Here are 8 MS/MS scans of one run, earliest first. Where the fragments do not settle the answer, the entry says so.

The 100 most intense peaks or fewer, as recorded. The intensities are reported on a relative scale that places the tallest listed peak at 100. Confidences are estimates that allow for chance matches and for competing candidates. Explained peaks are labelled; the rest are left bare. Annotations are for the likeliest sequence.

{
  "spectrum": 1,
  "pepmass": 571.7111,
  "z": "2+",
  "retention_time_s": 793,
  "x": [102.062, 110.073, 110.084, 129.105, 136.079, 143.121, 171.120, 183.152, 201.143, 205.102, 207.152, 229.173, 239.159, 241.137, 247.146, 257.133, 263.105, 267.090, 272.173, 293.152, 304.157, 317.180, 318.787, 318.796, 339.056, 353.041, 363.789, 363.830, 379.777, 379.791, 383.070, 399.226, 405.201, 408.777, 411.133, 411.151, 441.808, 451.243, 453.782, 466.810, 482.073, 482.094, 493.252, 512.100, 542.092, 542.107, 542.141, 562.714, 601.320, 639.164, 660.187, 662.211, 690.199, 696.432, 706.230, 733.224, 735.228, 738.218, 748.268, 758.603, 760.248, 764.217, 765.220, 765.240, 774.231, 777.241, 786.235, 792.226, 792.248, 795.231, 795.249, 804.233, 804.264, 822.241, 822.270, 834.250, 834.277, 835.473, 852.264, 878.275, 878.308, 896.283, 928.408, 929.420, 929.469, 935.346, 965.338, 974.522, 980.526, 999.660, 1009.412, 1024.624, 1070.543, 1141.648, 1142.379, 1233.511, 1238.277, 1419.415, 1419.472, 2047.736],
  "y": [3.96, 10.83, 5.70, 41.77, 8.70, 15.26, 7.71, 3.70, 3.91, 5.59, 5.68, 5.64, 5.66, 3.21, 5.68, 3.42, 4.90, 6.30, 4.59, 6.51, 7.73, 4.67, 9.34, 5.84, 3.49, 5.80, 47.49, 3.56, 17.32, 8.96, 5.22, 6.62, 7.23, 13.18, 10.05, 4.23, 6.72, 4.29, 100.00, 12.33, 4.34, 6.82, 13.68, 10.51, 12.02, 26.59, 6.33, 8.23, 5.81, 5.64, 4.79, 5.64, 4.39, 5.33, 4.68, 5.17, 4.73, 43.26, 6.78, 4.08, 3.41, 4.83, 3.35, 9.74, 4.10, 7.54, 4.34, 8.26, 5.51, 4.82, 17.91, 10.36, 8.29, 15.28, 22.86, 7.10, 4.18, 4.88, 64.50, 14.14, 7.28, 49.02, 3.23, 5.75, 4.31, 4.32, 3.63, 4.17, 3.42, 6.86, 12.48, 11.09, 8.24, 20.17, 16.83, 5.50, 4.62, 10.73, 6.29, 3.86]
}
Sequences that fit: none found
Measured neutral mass: 1141.408 Da

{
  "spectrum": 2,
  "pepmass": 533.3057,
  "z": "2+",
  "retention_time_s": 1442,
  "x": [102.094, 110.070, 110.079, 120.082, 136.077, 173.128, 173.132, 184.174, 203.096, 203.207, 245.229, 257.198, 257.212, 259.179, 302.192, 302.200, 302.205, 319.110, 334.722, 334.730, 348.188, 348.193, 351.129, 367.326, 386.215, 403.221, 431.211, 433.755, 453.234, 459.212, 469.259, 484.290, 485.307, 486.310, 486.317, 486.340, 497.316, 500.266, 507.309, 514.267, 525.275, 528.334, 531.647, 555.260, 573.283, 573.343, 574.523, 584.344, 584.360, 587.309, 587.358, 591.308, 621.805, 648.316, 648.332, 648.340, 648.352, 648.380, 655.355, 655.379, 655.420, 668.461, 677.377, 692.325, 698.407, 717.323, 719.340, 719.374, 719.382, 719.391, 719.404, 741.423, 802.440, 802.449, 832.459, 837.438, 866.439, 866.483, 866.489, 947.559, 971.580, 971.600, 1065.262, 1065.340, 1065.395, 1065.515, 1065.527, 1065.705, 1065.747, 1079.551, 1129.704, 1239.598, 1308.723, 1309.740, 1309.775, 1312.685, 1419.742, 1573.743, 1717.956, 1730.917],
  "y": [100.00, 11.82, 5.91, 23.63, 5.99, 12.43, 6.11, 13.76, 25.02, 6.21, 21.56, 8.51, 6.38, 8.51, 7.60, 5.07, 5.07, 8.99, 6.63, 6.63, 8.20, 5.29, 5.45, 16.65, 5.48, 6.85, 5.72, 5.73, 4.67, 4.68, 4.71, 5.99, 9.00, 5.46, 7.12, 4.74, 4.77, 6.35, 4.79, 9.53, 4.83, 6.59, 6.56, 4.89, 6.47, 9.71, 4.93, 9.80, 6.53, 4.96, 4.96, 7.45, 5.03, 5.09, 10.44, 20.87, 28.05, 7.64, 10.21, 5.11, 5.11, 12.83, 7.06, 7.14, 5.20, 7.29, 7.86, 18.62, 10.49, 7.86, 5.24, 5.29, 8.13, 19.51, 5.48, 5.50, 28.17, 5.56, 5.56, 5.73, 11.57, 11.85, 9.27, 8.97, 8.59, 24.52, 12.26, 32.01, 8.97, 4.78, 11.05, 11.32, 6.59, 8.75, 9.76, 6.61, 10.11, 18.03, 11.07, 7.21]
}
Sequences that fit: not identified
Measured neutral mass: 1064.597 Da

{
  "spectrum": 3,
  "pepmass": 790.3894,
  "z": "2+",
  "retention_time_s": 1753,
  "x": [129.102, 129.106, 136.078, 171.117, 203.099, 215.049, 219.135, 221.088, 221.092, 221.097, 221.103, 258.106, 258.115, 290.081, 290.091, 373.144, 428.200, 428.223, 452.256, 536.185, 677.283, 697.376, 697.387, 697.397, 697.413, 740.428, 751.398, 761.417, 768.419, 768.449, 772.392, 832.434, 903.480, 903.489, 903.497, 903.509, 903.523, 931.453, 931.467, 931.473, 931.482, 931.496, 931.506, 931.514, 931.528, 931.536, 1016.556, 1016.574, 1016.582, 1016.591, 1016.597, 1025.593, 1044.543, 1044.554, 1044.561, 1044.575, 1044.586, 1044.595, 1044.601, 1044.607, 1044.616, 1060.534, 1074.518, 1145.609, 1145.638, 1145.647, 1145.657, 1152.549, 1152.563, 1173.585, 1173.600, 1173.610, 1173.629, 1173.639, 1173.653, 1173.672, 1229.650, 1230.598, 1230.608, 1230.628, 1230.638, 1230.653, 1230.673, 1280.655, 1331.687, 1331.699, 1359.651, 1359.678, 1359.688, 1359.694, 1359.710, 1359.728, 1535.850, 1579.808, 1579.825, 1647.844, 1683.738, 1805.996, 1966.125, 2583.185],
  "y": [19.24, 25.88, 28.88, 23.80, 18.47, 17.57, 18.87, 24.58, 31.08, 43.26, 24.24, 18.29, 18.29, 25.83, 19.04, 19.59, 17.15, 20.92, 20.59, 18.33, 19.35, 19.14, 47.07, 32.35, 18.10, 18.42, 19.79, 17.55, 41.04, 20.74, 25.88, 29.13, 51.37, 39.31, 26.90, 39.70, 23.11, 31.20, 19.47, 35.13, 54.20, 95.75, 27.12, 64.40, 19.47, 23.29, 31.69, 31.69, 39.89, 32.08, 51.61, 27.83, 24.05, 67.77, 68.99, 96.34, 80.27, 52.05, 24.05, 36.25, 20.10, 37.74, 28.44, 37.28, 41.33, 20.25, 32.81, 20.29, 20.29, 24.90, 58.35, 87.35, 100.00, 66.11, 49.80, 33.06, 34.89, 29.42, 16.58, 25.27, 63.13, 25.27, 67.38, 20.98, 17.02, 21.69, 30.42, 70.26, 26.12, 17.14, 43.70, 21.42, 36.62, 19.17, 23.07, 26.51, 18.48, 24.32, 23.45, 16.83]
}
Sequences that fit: no confident match
Measured neutral mass: 1578.764 Da

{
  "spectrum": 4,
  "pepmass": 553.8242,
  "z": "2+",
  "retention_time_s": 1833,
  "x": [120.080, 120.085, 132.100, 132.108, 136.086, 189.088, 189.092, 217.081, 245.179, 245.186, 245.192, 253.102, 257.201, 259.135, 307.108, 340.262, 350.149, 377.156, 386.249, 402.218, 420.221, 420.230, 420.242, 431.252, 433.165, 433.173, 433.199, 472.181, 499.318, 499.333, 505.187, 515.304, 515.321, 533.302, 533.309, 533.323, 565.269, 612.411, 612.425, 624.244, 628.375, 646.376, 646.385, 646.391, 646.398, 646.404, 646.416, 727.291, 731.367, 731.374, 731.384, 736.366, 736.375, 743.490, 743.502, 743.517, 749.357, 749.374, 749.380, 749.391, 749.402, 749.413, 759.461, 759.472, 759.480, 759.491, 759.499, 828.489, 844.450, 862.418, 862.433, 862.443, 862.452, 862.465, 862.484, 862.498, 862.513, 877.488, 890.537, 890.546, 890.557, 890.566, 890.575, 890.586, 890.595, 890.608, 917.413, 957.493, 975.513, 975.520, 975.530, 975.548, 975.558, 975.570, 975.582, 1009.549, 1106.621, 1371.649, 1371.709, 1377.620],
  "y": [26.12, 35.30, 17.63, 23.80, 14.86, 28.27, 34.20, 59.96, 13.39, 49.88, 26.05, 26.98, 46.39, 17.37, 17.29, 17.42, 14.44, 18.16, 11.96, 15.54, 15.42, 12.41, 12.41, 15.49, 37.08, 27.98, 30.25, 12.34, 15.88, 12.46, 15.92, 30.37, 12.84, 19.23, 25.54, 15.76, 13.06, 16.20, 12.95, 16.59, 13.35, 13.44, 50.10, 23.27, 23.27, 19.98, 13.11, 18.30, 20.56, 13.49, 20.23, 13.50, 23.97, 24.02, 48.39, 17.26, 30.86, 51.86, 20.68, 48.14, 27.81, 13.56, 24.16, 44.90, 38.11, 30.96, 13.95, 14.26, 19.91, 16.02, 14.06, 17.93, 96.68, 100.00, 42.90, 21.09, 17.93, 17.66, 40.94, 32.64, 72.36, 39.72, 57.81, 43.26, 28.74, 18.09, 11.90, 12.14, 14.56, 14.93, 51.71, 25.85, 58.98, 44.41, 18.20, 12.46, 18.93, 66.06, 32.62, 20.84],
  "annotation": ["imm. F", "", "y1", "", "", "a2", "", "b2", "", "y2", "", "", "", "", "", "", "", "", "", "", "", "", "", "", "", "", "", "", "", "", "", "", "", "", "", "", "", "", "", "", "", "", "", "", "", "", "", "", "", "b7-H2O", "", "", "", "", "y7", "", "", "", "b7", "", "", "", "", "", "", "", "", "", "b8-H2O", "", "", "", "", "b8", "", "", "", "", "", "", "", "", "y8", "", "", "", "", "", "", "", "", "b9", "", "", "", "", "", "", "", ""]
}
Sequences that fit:
  SEFGSKIILL (good, 90%)
Formula: C52H87N11O15; Mass error: -4.0 ppm; Explained intensity: 17%; From protein: Cytoskeleton-associated protein 5 (CKAP5, Q14008); Species: Homo sapiens; Measured neutral mass: 1105.634 Da

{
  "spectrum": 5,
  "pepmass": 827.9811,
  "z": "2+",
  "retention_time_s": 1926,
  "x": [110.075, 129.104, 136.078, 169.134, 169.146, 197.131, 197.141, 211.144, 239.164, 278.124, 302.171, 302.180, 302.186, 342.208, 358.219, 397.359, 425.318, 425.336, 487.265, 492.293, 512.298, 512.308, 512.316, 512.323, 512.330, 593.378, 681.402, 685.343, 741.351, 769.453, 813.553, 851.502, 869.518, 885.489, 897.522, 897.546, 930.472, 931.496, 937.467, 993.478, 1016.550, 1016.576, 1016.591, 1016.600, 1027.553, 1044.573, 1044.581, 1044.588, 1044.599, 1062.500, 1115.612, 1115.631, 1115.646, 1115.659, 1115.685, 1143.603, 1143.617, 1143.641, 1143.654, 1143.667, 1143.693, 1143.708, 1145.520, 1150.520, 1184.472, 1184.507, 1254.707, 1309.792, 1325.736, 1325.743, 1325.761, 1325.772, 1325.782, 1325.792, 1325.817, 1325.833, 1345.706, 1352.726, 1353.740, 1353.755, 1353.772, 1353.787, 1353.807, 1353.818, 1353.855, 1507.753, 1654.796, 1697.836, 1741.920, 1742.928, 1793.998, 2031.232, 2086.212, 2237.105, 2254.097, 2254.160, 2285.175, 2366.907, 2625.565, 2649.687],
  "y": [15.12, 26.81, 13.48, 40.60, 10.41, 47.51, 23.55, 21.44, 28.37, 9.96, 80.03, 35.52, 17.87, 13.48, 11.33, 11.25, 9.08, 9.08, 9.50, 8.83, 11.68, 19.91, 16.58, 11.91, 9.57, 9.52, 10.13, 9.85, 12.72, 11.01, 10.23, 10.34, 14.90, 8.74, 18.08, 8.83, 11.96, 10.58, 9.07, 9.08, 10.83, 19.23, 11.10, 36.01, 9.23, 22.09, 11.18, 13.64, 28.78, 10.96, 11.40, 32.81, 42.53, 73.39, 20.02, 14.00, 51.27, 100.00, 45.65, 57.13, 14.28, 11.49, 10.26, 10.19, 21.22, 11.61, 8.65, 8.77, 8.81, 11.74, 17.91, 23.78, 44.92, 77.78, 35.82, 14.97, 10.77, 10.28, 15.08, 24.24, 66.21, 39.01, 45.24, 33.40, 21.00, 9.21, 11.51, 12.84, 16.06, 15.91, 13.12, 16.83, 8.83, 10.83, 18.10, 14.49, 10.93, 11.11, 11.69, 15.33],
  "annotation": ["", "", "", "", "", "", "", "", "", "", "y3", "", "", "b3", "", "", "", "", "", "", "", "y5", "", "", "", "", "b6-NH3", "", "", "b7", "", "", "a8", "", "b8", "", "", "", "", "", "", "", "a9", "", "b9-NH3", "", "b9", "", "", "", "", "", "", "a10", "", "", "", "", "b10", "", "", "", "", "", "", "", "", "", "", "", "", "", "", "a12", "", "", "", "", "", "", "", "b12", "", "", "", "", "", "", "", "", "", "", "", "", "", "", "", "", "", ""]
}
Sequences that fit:
  LVEISRAQFVPLPVS (good, 90%)
Formula: C77H127N19O21; Mass error: +1.4 ppm; Explained intensity: 21%; From protein: Alpha-2-HS-glycoprotein (AHSG, P12763); Species: Bos taurus; Measured neutral mass: 1653.948 Da

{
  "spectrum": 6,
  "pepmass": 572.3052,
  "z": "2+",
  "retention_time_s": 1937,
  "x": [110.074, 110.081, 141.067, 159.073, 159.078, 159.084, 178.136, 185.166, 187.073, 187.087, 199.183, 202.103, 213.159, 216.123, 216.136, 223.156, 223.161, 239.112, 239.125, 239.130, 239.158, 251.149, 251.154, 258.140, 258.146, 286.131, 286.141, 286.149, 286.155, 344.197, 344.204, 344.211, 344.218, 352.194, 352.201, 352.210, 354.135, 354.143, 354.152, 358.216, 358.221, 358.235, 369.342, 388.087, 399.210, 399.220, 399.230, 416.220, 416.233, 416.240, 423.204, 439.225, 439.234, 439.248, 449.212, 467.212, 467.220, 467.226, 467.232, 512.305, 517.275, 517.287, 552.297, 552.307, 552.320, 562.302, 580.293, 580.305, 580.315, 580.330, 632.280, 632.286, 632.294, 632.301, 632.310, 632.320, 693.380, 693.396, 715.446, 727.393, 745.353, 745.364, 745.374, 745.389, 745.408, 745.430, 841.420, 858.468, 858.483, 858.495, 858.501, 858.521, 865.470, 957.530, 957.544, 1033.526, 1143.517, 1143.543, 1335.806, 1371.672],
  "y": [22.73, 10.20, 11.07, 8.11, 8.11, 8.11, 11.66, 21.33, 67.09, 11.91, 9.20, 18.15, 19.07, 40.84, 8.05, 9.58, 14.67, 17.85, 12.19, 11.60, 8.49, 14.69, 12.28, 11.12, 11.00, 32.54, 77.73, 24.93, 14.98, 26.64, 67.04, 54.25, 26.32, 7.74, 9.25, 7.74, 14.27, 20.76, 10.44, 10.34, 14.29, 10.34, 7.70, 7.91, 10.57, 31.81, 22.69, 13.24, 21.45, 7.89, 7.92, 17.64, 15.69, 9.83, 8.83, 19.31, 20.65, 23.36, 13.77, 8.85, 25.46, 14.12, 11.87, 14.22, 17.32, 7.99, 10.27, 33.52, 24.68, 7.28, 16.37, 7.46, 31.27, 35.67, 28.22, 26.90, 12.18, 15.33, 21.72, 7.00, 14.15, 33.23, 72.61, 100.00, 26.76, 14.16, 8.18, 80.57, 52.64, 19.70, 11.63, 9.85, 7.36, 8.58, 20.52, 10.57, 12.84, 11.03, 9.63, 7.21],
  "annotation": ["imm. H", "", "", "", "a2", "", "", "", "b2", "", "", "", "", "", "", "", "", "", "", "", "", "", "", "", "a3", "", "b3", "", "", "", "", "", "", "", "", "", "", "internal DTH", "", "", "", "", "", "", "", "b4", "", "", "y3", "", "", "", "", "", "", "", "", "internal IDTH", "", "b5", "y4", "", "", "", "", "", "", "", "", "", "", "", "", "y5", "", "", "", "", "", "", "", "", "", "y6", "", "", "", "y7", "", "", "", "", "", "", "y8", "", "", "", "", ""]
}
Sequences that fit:
  GEVLIDTHLF (firm, 98%)
Formula: C53H82N12O16; Mass error: -1.2 ppm; Explained intensity: 28%; From protein: SIN3-HDAC complex-associated factor (SINHCAF, Q9NP50); Species: Homo sapiens; Measured neutral mass: 1142.596 Da

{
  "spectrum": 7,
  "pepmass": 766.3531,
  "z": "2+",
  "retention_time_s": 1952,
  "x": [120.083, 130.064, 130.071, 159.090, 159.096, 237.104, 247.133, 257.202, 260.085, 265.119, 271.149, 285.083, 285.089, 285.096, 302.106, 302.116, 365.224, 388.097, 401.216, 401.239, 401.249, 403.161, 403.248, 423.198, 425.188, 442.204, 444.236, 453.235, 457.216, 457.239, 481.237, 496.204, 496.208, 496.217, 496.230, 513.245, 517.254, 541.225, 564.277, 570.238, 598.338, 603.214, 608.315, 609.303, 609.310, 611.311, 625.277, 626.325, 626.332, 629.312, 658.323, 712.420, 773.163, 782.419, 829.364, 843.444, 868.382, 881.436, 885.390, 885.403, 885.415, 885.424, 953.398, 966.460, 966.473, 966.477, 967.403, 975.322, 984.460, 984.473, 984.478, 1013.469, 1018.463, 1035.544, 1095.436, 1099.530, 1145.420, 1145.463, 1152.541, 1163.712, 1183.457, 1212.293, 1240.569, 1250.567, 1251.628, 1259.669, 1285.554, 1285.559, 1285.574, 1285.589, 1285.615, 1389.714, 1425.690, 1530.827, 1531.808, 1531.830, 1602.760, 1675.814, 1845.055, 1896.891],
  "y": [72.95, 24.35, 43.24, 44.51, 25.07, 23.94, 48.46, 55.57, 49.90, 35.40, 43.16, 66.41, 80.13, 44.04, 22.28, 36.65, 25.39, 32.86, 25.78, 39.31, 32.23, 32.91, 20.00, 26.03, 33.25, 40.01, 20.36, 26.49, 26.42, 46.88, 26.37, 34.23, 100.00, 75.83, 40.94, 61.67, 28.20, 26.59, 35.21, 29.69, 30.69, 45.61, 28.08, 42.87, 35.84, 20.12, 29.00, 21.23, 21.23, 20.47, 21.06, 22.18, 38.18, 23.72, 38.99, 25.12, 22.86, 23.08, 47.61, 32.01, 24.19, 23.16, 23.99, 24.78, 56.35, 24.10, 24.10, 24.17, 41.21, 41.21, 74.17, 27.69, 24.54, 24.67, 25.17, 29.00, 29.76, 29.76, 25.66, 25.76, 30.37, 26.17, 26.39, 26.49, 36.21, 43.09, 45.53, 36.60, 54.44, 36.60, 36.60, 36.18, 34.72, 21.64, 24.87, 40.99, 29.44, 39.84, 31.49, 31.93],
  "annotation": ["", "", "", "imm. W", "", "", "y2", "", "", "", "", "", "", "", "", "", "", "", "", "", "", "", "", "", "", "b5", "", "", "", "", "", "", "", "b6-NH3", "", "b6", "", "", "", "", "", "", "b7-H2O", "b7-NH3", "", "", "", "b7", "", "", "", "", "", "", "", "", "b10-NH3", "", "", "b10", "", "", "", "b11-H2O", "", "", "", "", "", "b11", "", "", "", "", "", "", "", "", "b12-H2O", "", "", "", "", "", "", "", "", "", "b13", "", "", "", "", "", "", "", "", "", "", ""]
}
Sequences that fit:
  QGAANALSGDVWDID (good, 90%)
Formula: C65H98N18O25; Mass error: -2.2 ppm; Explained intensity: 16%; From protein: Transferrin receptor protein 1 (TFRC, P02786); Species: Homo sapiens; Measured neutral mass: 1530.692 Da

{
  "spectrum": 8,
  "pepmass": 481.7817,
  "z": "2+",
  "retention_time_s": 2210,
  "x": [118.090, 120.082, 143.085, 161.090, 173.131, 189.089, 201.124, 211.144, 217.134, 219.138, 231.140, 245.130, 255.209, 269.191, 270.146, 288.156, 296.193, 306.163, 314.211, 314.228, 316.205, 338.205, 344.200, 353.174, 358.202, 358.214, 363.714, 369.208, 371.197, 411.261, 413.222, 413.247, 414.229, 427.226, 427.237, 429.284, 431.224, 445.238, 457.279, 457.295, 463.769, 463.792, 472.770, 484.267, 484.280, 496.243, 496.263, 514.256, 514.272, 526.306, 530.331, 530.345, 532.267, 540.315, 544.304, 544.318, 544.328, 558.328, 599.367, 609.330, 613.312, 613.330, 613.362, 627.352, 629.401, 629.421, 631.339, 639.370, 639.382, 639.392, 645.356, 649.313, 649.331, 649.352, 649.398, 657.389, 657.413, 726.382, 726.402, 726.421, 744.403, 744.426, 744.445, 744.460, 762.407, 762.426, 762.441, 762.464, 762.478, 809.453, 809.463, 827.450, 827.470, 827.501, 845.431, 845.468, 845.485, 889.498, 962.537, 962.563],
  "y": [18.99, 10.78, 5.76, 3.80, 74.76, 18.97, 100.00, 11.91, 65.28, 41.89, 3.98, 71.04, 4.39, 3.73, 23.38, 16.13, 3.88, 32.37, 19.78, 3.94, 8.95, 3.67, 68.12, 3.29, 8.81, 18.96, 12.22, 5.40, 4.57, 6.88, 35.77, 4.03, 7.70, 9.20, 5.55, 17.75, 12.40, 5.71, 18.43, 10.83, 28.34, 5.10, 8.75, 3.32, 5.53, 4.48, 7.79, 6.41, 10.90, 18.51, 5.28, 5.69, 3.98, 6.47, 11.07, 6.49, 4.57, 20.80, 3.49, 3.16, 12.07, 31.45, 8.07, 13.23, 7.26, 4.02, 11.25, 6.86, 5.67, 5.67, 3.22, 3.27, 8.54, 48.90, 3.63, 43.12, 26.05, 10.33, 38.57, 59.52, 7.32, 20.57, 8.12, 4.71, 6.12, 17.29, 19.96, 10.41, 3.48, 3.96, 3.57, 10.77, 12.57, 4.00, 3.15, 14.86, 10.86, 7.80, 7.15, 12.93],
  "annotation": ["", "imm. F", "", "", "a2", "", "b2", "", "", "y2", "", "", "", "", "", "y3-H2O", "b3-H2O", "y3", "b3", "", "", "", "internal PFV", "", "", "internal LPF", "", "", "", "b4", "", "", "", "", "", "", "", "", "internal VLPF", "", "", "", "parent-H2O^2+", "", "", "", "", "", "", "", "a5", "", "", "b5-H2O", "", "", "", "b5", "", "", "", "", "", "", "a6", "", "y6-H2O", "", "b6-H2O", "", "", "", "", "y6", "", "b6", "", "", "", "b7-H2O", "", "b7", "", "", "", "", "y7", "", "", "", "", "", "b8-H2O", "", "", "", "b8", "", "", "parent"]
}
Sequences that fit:
  TVLPFVSTV (good, 95%)
Formula: C46H75N9O13; Mass error: +0.4 ppm; Explained intensity: 47%; From protein: Integrin beta-7 (ITGB7, P26010); Species: Homo sapiens; Measured neutral mass: 961.549 Da

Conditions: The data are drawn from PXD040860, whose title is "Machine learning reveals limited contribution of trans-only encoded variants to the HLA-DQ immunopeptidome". Taxon: Homo sapiens. Sample details: run type: fraction series; strain: IHW09084; material: HLA-homozygous B lymphoblastoid cells; medium: RPMI with 15% fetal bovine serum and sodium pyruvate; extract: HLA-DQ-bound peptides (SPVL3 antibody affinity eluate); fraction: RP-HPLC fraction 24. Measurement was carried out with no protease digestion. The data come from TripleTOF 5600.